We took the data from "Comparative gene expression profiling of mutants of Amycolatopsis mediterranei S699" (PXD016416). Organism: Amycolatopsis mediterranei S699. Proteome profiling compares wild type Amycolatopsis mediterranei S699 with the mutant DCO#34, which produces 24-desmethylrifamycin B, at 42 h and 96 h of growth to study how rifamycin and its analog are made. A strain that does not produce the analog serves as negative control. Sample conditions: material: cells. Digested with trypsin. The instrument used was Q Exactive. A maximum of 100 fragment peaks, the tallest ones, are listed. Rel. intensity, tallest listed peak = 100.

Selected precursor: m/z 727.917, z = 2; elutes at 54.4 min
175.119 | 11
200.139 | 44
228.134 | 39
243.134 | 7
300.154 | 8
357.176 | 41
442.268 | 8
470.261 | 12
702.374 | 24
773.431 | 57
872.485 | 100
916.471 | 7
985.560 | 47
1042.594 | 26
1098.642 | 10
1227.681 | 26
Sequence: NIEILGIADEIVR
Chance of being right: 0.99
Calculated mass: 1453.8140 Da | Bonds covered: 6 of 12 | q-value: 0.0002 | From protein: NAD kinase (nadK, A0A9R0NYQ0) | Location: 29-41 | Taxon: Amycolatopsis mediterranei
Matched peaks:
* 175.119 = y1
* 702.374 = y6
* 872.485 = y8
* 985.560 = y9
* 1098.642 = y10
* 1227.681 = y11
* 228.134 = b2
* 357.176 = b3
* 470.261 = b4
* 200.139 = a2
* 442.268 = a4
* 243.134 = internal IE
* 300.154 = internal IAD